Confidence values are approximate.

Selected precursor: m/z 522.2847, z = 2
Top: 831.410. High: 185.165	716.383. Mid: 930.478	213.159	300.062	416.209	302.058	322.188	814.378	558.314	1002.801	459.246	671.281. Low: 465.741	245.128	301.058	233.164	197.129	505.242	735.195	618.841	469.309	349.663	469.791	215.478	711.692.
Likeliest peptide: LVDGTVHFR - 99%
Modifications: none
Calculated monoisotopic mass: 1042.5560 Da
Explained intensity: 75%
Cleavages seen: 6 of 8
Source protein: Large ribosomal subunit protein bL27 (rpmA, Q8KCB7)
Cleavage: one end was not made by the enzyme
Assigned peaks:
322.188  y2
459.246  y3
558.314  y4
716.383  y6
831.410  y7
416.209  y7++
930.478  y8
465.741  y8++
213.159  b2
814.378  y7-NH3
185.165  a2

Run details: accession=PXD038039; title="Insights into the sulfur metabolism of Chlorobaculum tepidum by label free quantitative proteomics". Species: Chlorobaculum tepidum TLS. The sample: material: whole cell lysate; time: 20 hours post incubation. The digestion used trypsin. Dissociation method: HCD.